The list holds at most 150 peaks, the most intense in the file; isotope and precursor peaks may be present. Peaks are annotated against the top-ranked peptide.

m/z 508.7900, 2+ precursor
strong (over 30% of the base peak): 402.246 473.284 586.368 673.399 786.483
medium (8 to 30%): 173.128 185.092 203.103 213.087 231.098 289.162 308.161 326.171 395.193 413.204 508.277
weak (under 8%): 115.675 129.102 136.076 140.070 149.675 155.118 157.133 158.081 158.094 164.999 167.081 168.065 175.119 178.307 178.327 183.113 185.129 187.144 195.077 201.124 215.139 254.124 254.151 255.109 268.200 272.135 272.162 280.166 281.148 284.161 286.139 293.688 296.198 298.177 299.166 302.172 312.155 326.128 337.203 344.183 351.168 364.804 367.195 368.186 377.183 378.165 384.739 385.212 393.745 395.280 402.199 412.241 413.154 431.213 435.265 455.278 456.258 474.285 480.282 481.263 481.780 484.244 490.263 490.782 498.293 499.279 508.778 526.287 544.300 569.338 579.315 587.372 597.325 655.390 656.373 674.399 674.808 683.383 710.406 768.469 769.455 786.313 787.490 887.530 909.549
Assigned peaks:
y1+ +R 175.12
y2+ +N 289.16
y3+ +L 402.25
y4+ +A 473.28
y5+ +L 586.37
y5++ 293.69
y6+ +S 673.40
y6++ 337.20
y7+ +L 786.48
y7++ 393.75
y8+ +T 887.53
b2+ +ET 231.10
b3+ +L 344.18
b4+ +S 431.21
b5+ +L 544.30
y1-NH3+ 158.09
y2-NH3+ 272.14
y4-NH3+ 456.26
y5-NH3+ 569.34
y6-H2O+ 655.39
y6-NH3+ 656.37
y7-H2O+ 768.47
y7-NH3+ 769.46
y7-H2O++ 384.74
y8-H2O++ 435.27
b2-H2O+ 213.09
b3-H2O+ 326.17
b4-H2O+ 413.20
b5-H2O+ 526.29
b6-H2O+ 597.33
b7-H2O+ 710.41
a2+ 203.10
int LA-CO 157.13
int LS-CO 173.13
int LS-H2O 183.11
int LA 185.13
int TL-CO 187.14
int LS 201.12
int TL 215.14
int SLA-H2O 254.15
int SLA 272.16
int TLS-H2O 284.16
int TLS 302.17
y4+ iso1 474.29
y5+ iso1 587.37
y6+ iso1 674.40
y7+ iso1 787.49
Best candidate: ETLSLALNR
Match probability: 0.99
Mods: none; Molecular formula: C43H77N13O15; Calculated mass: 1015.5662 Da; Error: -0.7 ppm; Explained intensity: 79%; Backbone bonds with an ion: 8 of 8

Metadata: The study covers Yarrowia lipolytica and Rhodotorula toruloides. Experimental condition: strain: IFO0880; material: cells; method: label-free data-dependent acquisition, Orbitrap Fusion Lumos. For digestion, trypsin was used. Fragmentation used: HCD.